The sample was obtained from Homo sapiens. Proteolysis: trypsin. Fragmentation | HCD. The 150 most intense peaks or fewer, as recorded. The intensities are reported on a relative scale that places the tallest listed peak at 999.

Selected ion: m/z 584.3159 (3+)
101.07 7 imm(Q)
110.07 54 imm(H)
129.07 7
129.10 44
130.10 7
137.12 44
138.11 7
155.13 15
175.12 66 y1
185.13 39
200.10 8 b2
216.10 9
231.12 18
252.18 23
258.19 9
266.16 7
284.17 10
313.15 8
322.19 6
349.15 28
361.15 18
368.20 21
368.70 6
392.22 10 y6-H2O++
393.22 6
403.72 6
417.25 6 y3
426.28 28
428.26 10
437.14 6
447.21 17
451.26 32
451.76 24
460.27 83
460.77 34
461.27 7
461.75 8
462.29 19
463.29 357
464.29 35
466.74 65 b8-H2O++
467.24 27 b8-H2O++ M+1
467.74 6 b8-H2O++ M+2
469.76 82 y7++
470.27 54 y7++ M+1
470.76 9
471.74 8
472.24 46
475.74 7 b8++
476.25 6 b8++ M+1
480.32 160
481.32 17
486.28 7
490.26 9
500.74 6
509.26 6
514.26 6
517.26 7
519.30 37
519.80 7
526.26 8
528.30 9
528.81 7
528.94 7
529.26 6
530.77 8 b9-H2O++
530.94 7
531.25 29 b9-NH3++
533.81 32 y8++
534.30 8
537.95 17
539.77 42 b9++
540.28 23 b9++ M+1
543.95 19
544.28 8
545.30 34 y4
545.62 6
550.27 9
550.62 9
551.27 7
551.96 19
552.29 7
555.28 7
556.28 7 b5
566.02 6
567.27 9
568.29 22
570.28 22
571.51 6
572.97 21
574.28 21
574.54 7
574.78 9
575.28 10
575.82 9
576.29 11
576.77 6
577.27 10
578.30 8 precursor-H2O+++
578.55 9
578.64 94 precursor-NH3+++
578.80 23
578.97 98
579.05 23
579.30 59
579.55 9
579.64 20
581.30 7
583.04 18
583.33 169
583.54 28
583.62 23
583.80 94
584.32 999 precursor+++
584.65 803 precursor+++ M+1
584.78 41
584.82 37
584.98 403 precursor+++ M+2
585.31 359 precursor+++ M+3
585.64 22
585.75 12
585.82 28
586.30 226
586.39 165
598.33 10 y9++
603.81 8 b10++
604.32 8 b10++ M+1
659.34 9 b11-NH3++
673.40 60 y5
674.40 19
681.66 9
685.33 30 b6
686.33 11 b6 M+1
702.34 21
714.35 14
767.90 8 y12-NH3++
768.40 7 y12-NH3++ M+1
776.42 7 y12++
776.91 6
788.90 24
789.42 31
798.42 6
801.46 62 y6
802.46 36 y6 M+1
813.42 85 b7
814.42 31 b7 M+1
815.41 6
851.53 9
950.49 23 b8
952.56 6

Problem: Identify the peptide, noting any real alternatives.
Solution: AQAREEKHQKQLER [99%]

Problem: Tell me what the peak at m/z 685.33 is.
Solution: m/z 685.33 represents b6, namely the first 6 residues (AQAREE), charge 1+.

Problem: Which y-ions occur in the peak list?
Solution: y1, y3, y4, y5, y6, y7, y8, y9 and y12.

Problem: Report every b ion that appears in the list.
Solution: b2, b5, b6, b7, b8, b9 and b10.